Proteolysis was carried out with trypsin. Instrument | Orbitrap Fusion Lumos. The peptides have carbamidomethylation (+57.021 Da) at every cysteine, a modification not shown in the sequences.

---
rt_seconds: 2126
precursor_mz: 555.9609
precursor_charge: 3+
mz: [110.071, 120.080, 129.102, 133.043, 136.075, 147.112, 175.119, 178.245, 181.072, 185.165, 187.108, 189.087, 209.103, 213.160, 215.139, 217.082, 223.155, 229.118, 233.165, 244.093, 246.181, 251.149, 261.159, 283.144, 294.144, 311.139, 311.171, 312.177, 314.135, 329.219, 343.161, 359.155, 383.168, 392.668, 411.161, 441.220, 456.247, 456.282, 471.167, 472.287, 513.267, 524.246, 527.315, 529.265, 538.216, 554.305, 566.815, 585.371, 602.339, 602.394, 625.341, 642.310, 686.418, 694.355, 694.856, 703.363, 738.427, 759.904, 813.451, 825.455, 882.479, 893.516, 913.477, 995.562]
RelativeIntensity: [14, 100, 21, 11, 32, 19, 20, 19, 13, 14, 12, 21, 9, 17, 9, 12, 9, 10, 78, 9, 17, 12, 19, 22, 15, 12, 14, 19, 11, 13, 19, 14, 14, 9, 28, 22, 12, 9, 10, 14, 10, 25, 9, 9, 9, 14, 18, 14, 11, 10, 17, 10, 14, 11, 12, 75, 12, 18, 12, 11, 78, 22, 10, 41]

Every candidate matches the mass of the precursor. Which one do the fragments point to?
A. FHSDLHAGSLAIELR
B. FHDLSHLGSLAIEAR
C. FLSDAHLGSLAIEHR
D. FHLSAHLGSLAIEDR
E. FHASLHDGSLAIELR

C, i.e. FLSDAHLGSLAIEHR. Ion matches (b and y): 2 for A, 2 for B, 14 for C, 2 for D and 2 for E.

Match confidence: 99%
Annotation: 175.119 -> y1, 312.177 -> y2, 441.220 -> y3, 554.305 -> y4, 625.341 -> y5, 738.427 -> y6, 825.455 -> y7, 882.479 -> y8, 995.562 -> y9, 566.815 -> y10 2+, 602.339 -> y11 2+, 703.363 -> y13 2+, 759.904 -> y14 2+, 261.159 -> b2, 694.355 -> y13-H2O 2+, 694.856 -> y13-NH3 2+, 233.165 -> a2, 209.103 -> int. AH, 223.155 -> int. HL-CO, 251.149 -> int. HL, 411.161 -> int. SDAH, 110.071 -> immonium H, 120.080 -> immonium F